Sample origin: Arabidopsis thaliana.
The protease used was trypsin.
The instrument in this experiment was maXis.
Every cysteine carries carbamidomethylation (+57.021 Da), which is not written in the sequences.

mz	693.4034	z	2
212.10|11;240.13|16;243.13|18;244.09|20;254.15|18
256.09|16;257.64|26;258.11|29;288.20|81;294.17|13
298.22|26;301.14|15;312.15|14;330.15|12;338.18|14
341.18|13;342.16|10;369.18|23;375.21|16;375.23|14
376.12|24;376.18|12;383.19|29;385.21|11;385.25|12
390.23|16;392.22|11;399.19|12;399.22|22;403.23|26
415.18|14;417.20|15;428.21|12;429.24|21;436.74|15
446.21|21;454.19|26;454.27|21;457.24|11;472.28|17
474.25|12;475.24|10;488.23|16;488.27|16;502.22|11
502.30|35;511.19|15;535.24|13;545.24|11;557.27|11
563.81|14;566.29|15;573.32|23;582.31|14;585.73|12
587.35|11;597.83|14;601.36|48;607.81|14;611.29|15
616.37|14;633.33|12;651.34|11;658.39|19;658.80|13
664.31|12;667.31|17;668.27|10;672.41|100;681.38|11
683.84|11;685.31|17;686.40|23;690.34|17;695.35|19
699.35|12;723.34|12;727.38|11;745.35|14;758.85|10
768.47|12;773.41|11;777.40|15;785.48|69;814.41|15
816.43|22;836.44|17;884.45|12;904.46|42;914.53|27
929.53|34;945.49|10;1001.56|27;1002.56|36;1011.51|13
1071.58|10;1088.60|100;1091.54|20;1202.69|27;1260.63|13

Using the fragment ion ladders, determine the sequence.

Taking the precursor at m/z 693.4034 with its charge of 2+, we get a neutral mass of 1384.792 Da.

y-ion series, C-terminus onward, starting at 19.018 (water plus a proton):
y2 288.20: +269.18 = a gap that could be L/I + R
y3 403.23: +115.03 = D
y4 502.30: +99.07 = V
y5 601.36: +99.06 = V
y6 672.41: +71.05 = A
y7 785.48: +113.07 = L/I
y8 914.53: +129.05 = E
y9 1001.56: +87.03 = S
y10 1088.60: +87.04 = S
From the last y ion to the intact peptide (MH+): 297.20 = a gap that this step does not resolve

b fragments, read from the N-terminus, starting with one proton (1.007):
b(n) 298.22: +297.21 = a gap that this step does not resolve
b(n) 385.25: +87.03 = S
b(n) 472.28: +87.03 = S

Partial sequence: {297.21}SSELAVVD{269.18}. Read L as L or I.

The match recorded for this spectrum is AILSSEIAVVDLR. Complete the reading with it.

The gap of 297.21 is AIL, calculated 297.205.
The gap of 269.18 is LR, calculated 269.185.
Its calculated mass is 1384.793 Da, and the precursor gives 1384.792.

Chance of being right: 99%
Peak identities: 1088.60 y(10) | 672.41 y(6) | 288.20 y(2) | 785.48 y(7) | 601.36 y(5) | 502.30 y(4) | 914.53 y(8) | 1001.56 y(9) | 403.23 y(3) | 298.22 b(3) | 454.27 b(5)-H2O | 472.28 b(5) | 417.20 LSSE internal | 768.47 y(7)-NH3 | 385.25 b(4) | 385.21 AVVD internal | 1071.58 y(10)-NH3